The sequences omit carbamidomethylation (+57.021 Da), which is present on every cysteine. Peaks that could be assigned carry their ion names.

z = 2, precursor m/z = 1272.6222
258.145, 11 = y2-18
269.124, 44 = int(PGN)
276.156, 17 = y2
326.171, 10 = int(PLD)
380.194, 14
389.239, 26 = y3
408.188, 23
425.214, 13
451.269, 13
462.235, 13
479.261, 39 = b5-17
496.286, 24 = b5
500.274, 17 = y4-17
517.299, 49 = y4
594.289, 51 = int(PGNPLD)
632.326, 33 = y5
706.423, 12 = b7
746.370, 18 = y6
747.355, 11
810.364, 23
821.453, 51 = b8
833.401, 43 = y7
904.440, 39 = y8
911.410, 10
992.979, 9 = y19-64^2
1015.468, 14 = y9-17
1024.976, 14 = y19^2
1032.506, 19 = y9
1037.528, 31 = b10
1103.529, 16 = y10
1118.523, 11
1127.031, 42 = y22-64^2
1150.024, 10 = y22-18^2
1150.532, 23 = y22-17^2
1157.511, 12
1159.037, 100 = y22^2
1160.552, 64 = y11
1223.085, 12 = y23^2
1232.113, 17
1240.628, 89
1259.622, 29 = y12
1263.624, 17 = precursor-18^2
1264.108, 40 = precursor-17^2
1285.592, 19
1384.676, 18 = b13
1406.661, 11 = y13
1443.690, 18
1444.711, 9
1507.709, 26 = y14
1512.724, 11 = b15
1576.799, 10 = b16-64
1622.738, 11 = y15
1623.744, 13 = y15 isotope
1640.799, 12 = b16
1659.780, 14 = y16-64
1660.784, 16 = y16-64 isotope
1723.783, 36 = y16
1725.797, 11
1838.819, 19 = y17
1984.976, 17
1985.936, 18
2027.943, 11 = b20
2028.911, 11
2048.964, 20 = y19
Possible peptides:
  VKPGNPLDTDTM(ox)VGAQASNDQLEK: 0.99
Modifications: oxidation on M12; Elemental formula: C105H174N30O41S; Mass error: +4.9 ppm; Cleavages seen: 19 of 23; Organism: Myxococcus xanthus; Measured neutral mass: 2543.230 Da

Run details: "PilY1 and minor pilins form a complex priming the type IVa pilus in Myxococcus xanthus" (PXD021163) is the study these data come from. Source species: Myxococcus xanthus DK 1622. Sample details: strain: DK1622 derivative. For digestion, trypsin was used. Mass spectrometer: Q Exactive.